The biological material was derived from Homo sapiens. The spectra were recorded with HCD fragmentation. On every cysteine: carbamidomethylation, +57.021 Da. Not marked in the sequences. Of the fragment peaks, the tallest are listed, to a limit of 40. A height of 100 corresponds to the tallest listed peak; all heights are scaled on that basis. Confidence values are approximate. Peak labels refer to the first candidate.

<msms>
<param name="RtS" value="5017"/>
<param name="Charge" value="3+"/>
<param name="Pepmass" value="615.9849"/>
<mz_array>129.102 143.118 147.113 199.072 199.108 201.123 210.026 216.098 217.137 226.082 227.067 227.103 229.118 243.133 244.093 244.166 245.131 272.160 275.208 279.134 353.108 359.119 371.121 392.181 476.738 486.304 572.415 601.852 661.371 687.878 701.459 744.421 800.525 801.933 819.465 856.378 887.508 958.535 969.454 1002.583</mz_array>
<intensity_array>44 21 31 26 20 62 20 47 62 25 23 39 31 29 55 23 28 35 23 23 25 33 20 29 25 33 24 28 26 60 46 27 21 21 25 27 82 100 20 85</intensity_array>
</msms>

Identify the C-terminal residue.
The residue is lysine (K).

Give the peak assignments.
y1 +K = 147.113; y2 +K = 275.208; y5 +ALL = 572.415; y6 +E = 701.459; y7 +V = 800.525; y9 +DS = 1002.583; y11 2+ +SL = 601.852; y13 2+ +GD = 687.878; y14 2+ +L = 744.421; y15 2+ +D = 801.933; b2 +NE = 244.093; b3 +D = 359.119; y1-H2O = 129.102; b2-H2O = 226.082; b2-NH3 = 227.067; a2 = 216.098

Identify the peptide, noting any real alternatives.
NEDLGDSLDSVEALLKK
Match confidence: 99%

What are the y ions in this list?
y1, y2, y5, y6, y7, y9, y11, y13, y14 and y15.

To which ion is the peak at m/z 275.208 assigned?
You are looking at y2 at m/z 275.208, which corresponds to the last 2 residues (KK), charge 1+.